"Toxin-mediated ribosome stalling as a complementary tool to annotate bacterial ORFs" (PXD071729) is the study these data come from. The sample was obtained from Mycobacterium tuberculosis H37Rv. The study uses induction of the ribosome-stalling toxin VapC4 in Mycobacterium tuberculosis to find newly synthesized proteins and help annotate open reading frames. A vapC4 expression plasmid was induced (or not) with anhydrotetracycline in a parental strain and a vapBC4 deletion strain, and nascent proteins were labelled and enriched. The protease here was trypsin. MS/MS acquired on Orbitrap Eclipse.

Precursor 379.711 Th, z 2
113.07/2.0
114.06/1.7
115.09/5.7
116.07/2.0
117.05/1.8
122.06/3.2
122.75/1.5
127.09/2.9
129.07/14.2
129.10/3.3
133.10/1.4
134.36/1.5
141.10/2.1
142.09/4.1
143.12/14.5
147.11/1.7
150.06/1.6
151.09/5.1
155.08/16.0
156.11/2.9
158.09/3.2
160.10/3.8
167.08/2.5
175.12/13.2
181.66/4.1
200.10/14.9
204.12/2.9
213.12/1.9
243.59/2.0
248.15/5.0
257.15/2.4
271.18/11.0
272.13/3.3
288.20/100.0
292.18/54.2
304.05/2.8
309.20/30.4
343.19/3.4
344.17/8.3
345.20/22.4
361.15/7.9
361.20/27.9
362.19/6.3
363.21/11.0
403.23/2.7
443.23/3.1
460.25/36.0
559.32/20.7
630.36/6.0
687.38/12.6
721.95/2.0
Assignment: AGAVGDLR (99%)
PTMs: none; Elemental formula: C31H55N11O11; Theoretical neutral mass: 757.4083 Da; Matched intensity: 47%; Taxon: Mycobacterium tuberculosis; Neutral mass: 757.407 Da; Residues the ladder does not order: none
Identified fragments: 288.20 is y2; 460.25 is y4; 559.32 is y5; 200.10 is b3; 129.07 is b2; 175.12 is y1; 687.38 is y7; 271.18 is y2-NH3; 630.36 is y6; 272.13 is int VGD; 158.09 is y1-NH3; 443.23 is y4-NH3; 403.23 is y3